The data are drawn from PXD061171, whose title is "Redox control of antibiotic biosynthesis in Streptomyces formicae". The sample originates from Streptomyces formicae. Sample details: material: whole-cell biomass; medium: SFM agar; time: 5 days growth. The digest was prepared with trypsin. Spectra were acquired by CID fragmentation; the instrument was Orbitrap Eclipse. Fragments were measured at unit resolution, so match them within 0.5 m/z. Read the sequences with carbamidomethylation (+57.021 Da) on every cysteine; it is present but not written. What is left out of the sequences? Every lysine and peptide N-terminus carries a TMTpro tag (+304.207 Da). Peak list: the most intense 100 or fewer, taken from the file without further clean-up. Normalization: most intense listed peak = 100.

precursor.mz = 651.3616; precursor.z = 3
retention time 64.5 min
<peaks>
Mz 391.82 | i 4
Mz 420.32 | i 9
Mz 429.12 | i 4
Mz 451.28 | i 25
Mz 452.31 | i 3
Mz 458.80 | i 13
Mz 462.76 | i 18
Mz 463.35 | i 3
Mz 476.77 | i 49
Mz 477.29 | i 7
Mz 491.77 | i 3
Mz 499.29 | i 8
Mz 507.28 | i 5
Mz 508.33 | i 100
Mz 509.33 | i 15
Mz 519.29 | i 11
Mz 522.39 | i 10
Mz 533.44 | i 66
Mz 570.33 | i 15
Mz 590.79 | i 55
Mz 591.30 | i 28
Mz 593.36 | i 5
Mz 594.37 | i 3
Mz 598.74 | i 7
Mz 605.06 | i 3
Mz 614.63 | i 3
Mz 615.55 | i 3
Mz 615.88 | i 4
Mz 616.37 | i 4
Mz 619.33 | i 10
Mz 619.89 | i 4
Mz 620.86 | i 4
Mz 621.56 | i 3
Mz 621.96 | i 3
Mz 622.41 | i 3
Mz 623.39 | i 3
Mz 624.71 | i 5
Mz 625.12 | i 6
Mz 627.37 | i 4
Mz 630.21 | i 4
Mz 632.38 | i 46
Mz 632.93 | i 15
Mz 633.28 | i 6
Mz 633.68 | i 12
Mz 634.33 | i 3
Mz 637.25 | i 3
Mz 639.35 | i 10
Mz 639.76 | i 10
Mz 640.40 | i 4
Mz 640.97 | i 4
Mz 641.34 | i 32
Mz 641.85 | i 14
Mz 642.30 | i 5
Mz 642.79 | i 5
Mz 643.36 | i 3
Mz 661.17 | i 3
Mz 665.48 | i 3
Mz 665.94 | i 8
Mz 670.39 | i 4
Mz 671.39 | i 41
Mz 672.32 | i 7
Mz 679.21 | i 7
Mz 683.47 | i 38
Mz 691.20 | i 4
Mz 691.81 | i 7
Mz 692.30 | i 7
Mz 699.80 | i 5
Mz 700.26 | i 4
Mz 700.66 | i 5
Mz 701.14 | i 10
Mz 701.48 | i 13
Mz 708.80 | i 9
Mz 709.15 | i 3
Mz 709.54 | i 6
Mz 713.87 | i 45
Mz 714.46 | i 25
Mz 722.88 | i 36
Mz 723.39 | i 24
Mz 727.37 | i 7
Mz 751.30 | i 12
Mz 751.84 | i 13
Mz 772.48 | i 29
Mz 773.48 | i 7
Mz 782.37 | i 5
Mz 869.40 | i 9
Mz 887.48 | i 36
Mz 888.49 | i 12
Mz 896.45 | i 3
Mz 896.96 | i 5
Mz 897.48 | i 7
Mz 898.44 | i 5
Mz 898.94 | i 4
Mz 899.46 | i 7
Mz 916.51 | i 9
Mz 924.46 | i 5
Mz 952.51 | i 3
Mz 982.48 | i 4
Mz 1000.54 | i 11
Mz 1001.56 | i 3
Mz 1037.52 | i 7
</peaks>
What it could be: {"GHAPDGLLDTYGK": "99%"}
Mods: only the fixed ones | Formula: C75[13C]14H140N18[15N]4O26 | Monoisotopic mass: 1951.0660 Da | Matched intensity: 56% | Cleavages seen: 10 of 12 | Protein match: Salicylate hydroxylase (KY5_7511, A0A291QLF0) | Residues: 332-344 | Taxon: Streptomyces formicae | Measured neutral mass: 1951.063 Da | Residues whose order the peaks leave open: G1-H2, P4-D5
Marked peaks: 508.33 (y2); 533.44 (b8(2+)); 590.79 (b9(2+)); 476.77 (b7(2+)); 632.38 (b10-H2O(2+)); 713.87 (b11-H2O(2+)); 671.39 (y3); 887.48 (y5); 722.88 (b11(2+)); 641.34 (b10(2+)); 772.48 (y4); 451.28 (y1); 570.33 (b3); 509.33 (y2 M+1); 751.84 (b12(2+)); 888.49 (y5 M+1); 1000.54 (y6); 639.35 (a4); 420.32 (b6(2+)); 499.29 (b2); 672.32 (y3 M+1); 773.48 (y4 M+1); 782.37 (b5); 1001.56 (y6 M+1); 452.31 (y1 M+1); 952.51 (b7)